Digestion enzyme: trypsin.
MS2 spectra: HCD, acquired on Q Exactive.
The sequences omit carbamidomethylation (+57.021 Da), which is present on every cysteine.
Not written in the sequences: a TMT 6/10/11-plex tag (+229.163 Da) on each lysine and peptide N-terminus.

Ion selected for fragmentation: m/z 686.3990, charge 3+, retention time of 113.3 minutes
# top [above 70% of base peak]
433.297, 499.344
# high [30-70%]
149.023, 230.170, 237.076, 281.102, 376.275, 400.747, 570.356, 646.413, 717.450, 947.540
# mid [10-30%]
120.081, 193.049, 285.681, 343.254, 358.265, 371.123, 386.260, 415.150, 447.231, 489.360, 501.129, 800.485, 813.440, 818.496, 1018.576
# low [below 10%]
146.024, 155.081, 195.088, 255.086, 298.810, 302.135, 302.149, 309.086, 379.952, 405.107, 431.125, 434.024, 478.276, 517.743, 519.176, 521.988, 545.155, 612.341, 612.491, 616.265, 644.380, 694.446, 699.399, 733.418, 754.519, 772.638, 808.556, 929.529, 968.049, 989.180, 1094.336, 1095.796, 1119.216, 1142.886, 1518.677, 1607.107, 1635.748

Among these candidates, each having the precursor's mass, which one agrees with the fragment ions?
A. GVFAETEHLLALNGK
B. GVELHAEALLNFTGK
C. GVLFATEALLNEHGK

Option C: GVLFATEALLNEHGK. Matched b and y fragment ions: 5 for A, 3 for B and 13 for C.

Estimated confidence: 99%
Fragment matches: 120.081 is Imm-F | 195.088 is internal HG | 230.170 is whole tag | 285.681 is y3^2+ | 302.135 is internal ATE | 358.265 is a2 | 376.275 is y1 | 386.260 is b2 | 433.297 is y2 | 499.344 is b3 | 570.356 is y3 | 646.413 is b4 | 699.399 is y4 | 717.450 is b5 | 800.485 is b6-18 | 813.440 is y5 | 818.496 is b6 | 929.529 is b7-18 | 947.540 is b7 | 1018.576 is b8